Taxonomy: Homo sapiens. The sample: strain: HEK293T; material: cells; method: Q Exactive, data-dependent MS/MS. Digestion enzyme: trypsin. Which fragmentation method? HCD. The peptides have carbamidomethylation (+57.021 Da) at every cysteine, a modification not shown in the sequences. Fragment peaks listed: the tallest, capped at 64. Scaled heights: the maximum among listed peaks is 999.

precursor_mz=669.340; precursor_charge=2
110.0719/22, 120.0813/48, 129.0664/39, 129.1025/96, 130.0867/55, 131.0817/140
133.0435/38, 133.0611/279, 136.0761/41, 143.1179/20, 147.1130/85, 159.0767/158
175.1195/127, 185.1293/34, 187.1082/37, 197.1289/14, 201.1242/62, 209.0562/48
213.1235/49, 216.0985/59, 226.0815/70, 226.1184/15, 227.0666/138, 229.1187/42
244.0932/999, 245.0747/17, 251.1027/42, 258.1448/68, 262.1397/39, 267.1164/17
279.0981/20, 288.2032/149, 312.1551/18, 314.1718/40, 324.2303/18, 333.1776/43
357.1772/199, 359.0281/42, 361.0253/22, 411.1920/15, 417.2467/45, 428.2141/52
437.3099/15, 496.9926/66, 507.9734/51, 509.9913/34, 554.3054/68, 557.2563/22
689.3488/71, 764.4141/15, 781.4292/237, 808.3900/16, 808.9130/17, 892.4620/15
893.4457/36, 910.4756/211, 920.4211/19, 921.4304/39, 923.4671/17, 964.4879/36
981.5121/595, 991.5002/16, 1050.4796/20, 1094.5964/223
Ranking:
- DQIAELNHELR: 0.90
Modified residues: none
Theoretical neutral mass: 1336.6735 Da
Intensity explained: 63%
Cleavages seen: 8 of 10
From protein: Ecotropic viral integration site 5 protein homolog (EVI5, O60447)
Position in protein: 698-708
Protein's organism: Homo sapiens
Observed mass: 1336.665 Da
Peak annotations:
110.0719/22 "Imm-H", 120.0813/48 "?", 129.0664/39 "?", 129.1025/96 "?", 130.0867/55 "?", 131.0817/140 "?"
133.0435/38 "?", 133.0611/279 "?", 136.0761/41 "?", 143.1179/20 "?", 147.1130/85 "?", 159.0767/158 "?"
175.1195/127 "y1", 185.1293/34 "int IA", 187.1082/37 "?", 197.1289/14 "?", 201.1242/62 "?", 209.0562/48 "?"
213.1235/49 "?", 216.0985/59 "a2", 226.0815/70 "b2-H2O", 226.1184/15 "?", 227.0666/138 "b2-NH3", 229.1187/42 "?"
244.0932/999 "b2", 245.0747/17 "?", 251.1027/42 "?", 258.1448/68 "?", 262.1397/39 "?", 267.1164/17 "?"
279.0981/20 "?", 288.2032/149 "y2", 312.1551/18 "?", 314.1718/40 "int IAE", 324.2303/18 "?", 333.1776/43 "?"
357.1772/199 "b3", 359.0281/42 "?", 361.0253/22 "?", 411.1920/15 "b4-NH3", 417.2467/45 "y3", 428.2141/52 "b4"
437.3099/15 "?", 496.9926/66 "?", 507.9734/51 "?", 509.9913/34 "?", 554.3054/68 "y4", 557.2563/22 "b5"
689.3488/71 "?", 764.4141/15 "?", 781.4292/237 "y6", 808.3900/16 "?", 808.9130/17 "?", 892.4620/15 "y7-H2O"
893.4457/36 "y7-NH3", 910.4756/211 "y7", 920.4211/19 "?", 921.4304/39 "?", 923.4671/17 "?", 964.4879/36 "y8-NH3"
981.5121/595 "y8", 991.5002/16 "?", 1050.4796/20 "b9", 1094.5964/223 "y9"